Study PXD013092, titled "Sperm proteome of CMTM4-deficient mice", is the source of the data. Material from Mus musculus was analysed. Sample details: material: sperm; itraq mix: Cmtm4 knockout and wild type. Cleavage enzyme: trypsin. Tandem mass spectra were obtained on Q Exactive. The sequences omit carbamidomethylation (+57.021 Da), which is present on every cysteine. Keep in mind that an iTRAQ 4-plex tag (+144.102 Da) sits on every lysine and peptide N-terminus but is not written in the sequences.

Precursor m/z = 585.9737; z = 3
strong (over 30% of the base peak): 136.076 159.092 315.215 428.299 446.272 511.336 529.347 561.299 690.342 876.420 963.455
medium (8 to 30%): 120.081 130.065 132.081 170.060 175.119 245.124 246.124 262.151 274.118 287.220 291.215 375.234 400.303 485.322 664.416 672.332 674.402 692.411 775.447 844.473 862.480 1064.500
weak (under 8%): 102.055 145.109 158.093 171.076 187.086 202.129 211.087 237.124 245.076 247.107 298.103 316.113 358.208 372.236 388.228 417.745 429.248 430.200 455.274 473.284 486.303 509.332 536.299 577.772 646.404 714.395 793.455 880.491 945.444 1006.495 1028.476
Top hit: GLLTYTSWEDALSR (almost certain)
Modifications: only the fixed ones
Precursor error: +1.8 ppm
Share of listed intensity explained: 84%
Bond coverage: 13 of 13
Protein: NADH-ubiquinone oxidoreductase 75 kDa subunit, mitochondrial (Ndufs1, Q91VD9)
Location: 312-325
Organism: Mus musculus
Precursor neutral mass: 1754.899 Da
Peaks accounted for: b4-H2O at 511.34 | immonium W at 159.09 | y6 at 690.34 | y5 at 561.30 | y4 at 446.27 | immonium Y at 136.08 | b3 at 428.30 | y7 at 876.42 | b4 at 529.35 | b2 at 315.22 | y8 at 963.46 | y1 at 175.12 | b6-H2O at 775.45 | a3 at 400.30 | y2 at 262.15 | b5-H2O at 674.40 | y6-H2O at 672.33 | y3 at 375.23 | SW-CO internal at 246.12 | b5 at 692.41 | y2-NH3 at 245.12 | b7-H2O at 862.48 | a5 at 664.42 | SW internal at 274.12 | a2 at 287.22 | y9 at 1064.50 | b1 at 202.13 | y1-NH3 at 158.09 | EDA internal at 316.11 | b6 at 793.46 | y3-NH3 at 358.21 | y8-H2O at 945.44 | b7 at 880.49 | cleaved tag at 145.11 | y7-NH3++ at 430.20 | y4-NH3 at 429.25 | ED internal at 245.08 | immonium E at 102.06 | EDA-H2O internal at 298.10